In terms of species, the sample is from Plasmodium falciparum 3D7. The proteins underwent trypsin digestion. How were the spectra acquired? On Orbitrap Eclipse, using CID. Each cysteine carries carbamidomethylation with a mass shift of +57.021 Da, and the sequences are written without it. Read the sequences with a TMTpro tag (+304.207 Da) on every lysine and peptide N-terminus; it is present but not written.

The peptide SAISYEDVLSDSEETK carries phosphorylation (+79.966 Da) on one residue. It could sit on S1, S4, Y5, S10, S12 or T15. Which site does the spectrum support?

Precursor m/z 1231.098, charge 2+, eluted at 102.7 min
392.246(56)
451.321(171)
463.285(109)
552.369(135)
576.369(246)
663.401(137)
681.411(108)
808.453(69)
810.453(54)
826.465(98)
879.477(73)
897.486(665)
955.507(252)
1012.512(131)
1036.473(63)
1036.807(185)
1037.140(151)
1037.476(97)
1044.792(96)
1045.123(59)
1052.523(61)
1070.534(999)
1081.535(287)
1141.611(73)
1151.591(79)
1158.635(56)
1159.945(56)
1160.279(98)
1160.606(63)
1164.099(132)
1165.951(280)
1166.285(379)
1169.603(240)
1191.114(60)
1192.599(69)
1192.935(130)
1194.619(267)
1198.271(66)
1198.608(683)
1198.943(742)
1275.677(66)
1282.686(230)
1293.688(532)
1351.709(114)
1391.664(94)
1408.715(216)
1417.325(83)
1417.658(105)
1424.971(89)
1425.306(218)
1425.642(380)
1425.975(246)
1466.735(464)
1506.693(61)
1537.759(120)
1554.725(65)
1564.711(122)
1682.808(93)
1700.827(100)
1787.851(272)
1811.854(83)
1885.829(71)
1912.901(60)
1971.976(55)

The modification resides on S10; written in full, SAISYEDVLS[Phospho]DSEETK. Localization to S10 is in line with y5+ at 897.486, y6+ at 1012.512 and b11+ at 1564.711; localization to S12 is not. What is seen for b6+ at 955.507, b7+ at 1070.534 and b8+ at 1169.603 fits S10 and does not fit Y5. Fits S10, not T15: y2+ at 552.369, y5+ at 897.486 and y6+ at 1012.512.

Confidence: high
Explained peaks: b1+ 392.246; y1+ 451.321; b2+ 463.285; y2+ 552.369; b3+ 576.369; b4+ 663.401; y3+ 681.411; b5-H2O+ 808.453; y4+ 810.453; b5+ 826.465; y5-H2O+ 879.477; y5+ 897.486; b6+ 955.507; y6+ 1012.512; b7-H2O+ 1052.523; b7+ 1070.534; y7-H3PO4+ 1081.535; a8+ 1141.611; b8-H2O+ 1151.591; b8+ 1169.603; y8-H3PO4+ 1194.619; b9+ 1282.686; y9-H3PO4+ 1293.688; b10-H3PO4+ 1351.709; y9+ 1391.664; y10-H3PO4+ 1408.715; b11-H3PO4+ 1466.735; y10+ 1506.693; y11-H3PO4+ 1537.759; b11+ 1564.711; b13-H3PO4+ 1682.808; y12-H3PO4+ 1700.827; y13-H3PO4+ 1787.851; b14-H3PO4+ 1811.854; y13+ 1885.829; b15-H3PO4+ 1912.901; y15-H3PO4+ 1971.976